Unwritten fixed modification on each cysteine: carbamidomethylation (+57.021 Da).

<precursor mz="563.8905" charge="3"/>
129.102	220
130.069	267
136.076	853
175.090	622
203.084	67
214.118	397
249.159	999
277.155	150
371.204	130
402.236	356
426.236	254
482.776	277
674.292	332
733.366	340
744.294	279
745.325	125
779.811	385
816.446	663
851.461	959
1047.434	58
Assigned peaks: 371.204 [y(3) +HSK]; 674.292 [y(6) +GMD]; 745.325 [y(7) +A]; 1047.434 [y(10) +GNM]; 744.294 [y(14)^2]; 779.811 [y(15)^2 +A]; 203.084 [b(2) +MA]; 129.102 [y(1)-18]; 175.090 [a(2)]
Peptide call: MAGMDHGNMAGMDHSK [0.90]
PTMs: none | Elemental formula: C65H104N22O23S4 | Calculated monoisotopic mass: 1688.6528 Da | Error: -1.8 ppm | Matched intensity: 29% | Cleavages seen: 6 of 15 | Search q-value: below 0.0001 | Protein match: Copper resistance protein A (copA-II, Q88C03)

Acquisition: The biological source of the sample is Pseudomonas putida KT2440. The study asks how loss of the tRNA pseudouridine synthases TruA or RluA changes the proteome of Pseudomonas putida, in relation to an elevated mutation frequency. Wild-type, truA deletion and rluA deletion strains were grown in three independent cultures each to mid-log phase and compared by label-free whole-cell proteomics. Sample conditions: strain: PaW85 (KT2440 isogenic); material: whole cells; genotype: truA deletion; medium: M9 glucose + casamino acids; time: mid-log phase. Proteins were digested with trypsin. Mass spectrometer: LTQ Orbitrap XL.